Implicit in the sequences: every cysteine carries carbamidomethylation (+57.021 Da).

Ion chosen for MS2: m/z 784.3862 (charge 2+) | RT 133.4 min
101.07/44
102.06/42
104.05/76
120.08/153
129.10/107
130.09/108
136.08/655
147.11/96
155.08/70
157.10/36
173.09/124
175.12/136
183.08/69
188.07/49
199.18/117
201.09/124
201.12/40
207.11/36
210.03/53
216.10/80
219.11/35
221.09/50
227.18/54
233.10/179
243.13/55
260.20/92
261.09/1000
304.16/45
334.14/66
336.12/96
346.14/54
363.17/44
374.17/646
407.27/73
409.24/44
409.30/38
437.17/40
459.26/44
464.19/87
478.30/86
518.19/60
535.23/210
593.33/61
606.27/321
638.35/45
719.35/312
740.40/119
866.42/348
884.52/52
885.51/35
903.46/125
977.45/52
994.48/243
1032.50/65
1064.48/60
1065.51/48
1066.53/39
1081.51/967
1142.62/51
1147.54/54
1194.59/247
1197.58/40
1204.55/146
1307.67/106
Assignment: MELISQFLAACER (prob. 99%)
PTMs: only the fixed ones; Formula: C67H110N18O21S2; Monoisotopic mass: 1566.7534 Da; Intensity explained: 64%; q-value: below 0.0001; Measured neutral mass: 1566.758 Da; Residues the ladder does not order: M1-E2
Assigned peaks:
101.07/44 "imm(Q)"
102.06/42 "imm(E)"
104.05/76 "imm(M)"
120.08/153 "imm(F)"
129.10/107 "unknown"
130.09/108 "unknown"
136.08/655 "unknown"
147.11/96 "unknown"
155.08/70 "unknown"
157.10/36 "unknown"
173.09/124 "unknown"
175.12/136 "y1"
183.08/69 "unknown"
188.07/49 "unknown"
199.18/117 "internal LI-CO"
201.09/124 "unknown"
201.12/40 "internal IS"
207.11/36 "unknown"
210.03/53 "unknown"
216.10/80 "internal SQ"
219.11/35 "unknown"
221.09/50 "unknown"
227.18/54 "internal LI"
233.10/179 "a2"
243.13/55 "internal EL"
260.20/92 "unknown"
261.09/1000 "b2"
304.16/45 "y2"
334.14/66 "unknown"
336.12/96 "unknown"
346.14/54 "unknown"
363.17/44 "internal SQF"
374.17/646 "b3"
407.27/73 "unknown"
409.24/44 "unknown"
409.30/38 "unknown"
437.17/40 "unknown"
459.26/44 "unknown"
464.19/87 "y3"
478.30/86 "unknown"
518.19/60 "unknown"
535.23/210 "y4"
593.33/61 "unknown"
606.27/321 "y5"
638.35/45 "unknown"
719.35/312 "y6"
740.40/119 "unknown"
866.42/348 "y7"
884.52/52 "unknown"
885.51/35 "unknown"
903.46/125 "unknown"
977.45/52 "y8-NH3"
994.48/243 "y8"
1032.50/65 "unknown"
1064.48/60 "y9-NH3"
1065.51/48 "unknown"
1066.53/39 "unknown"
1081.51/967 "y9"
1142.62/51 "unknown"
1147.54/54 "unknown"
1194.59/247 "y10"
1197.58/40 "unknown"
1204.55/146 "unknown"
1307.67/106 "y11"

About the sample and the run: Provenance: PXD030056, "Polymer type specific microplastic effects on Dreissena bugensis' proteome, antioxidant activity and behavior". Sample: Dreissena rostriformis bugensis. The sample: material: digestive gland. Proteolytic enzyme: trypsin. Spectrometer: Q Exactive HF-X.